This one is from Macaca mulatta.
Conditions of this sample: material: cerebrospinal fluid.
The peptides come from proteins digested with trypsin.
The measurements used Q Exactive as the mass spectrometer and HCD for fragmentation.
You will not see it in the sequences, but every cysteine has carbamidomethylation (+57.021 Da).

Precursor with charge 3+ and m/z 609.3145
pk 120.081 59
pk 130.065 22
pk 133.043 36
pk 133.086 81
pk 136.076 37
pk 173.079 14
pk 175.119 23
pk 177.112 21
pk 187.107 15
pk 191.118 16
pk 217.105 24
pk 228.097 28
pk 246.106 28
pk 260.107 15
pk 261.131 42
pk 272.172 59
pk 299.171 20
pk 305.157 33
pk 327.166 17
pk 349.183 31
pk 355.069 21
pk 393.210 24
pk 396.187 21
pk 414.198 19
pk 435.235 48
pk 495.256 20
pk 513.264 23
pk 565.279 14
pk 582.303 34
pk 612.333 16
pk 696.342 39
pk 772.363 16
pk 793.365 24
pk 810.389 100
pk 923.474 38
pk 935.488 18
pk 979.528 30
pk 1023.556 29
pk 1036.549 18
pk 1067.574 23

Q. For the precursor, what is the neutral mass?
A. The m/z less the proton mass (1.00728), all multiplied by 3, is 1824.922 Da.

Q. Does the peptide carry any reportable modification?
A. No, none.

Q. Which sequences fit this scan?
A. SGTVSVVCLLNNFYPR
Probability: 99%

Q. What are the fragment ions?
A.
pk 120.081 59 imm. F
pk 130.065 22 ?
pk 133.043 36 imm. C(cam)
pk 133.086 81 ?
pk 136.076 37 imm. Y
pk 173.079 14 ?
pk 175.119 23 y1
pk 177.112 21 ?
pk 187.107 15 internal VS
pk 191.118 16 ?
pk 217.105 24 ?
pk 228.097 28 b3-H2O
pk 246.106 28 b3
pk 260.107 15 internal VC
pk 261.131 42 ?
pk 272.172 59 y2
pk 299.171 20 ?
pk 305.157 33 ?
pk 327.166 17 b4-H2O
pk 349.183 31 ?
pk 355.069 21 ?
pk 393.210 24 ?
pk 396.187 21 ?
pk 414.198 19 b5-H2O
pk 435.235 48 y3
pk 495.256 20 ?
pk 513.264 23 b6-H2O
pk 565.279 14 y4-NH3
pk 582.303 34 y4
pk 612.333 16 b7-H2O
pk 696.342 39 y5
pk 772.363 16 b8-H2O
pk 793.365 24 y6-NH3
pk 810.389 100 y6
pk 923.474 38 y7
pk 935.488 18 ?
pk 979.528 30 ?
pk 1023.556 29 ?
pk 1036.549 18 y8
pk 1067.574 23 ?

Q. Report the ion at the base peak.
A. What appears at m/z 810.389 is y6, namely the last 6 residues (NNFYPR), charge 1+.

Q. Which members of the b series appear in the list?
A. b3.